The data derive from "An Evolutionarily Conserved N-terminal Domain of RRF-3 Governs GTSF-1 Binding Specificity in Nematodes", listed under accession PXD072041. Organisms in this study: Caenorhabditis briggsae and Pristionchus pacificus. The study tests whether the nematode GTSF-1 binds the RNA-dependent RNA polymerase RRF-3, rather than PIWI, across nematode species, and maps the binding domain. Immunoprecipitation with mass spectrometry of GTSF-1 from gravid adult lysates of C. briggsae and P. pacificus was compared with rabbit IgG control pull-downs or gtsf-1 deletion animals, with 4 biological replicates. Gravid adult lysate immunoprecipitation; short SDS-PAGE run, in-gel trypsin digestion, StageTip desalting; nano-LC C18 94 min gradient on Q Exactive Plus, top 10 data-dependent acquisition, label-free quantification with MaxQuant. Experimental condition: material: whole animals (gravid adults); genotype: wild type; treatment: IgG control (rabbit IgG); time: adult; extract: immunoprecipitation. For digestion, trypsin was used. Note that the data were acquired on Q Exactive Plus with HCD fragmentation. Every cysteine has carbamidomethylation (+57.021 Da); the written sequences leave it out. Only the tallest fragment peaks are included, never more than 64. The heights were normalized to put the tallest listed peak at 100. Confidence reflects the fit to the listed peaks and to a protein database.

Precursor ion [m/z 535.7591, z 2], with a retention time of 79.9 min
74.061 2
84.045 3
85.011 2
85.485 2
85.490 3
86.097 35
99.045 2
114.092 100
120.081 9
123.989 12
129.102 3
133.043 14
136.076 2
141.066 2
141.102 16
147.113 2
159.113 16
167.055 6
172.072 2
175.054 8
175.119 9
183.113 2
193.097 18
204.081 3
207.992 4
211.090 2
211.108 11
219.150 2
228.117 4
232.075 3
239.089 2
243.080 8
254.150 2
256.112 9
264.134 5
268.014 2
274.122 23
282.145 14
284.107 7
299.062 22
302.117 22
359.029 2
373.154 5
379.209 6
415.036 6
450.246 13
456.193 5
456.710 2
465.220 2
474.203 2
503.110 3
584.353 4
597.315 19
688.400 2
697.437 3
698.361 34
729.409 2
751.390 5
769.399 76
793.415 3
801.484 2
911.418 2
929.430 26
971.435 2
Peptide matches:
1. [Acetyl]-VCATFAGFR [leaning]
Matched peaks: 74.061 imm T | 114.092 a1 | 120.081 imm F | 133.043 imm C(cam) | 175.119 y1 | 204.081 internal CA-CO | 232.075 internal CA | 274.122 a2 | 284.107 b2-H2O | 302.117 b2 | 373.154 b3 | 379.209 y3 | 450.246 y4 | 456.193 b4-H2O | 456.710 y8-NH3 2+ | 465.220 y8 2+ | 474.203 b4 | 597.315 y5 | 698.361 y6 | 751.390 y7-H2O | 769.399 y7 | 911.418 y8-H2O | 929.430 y8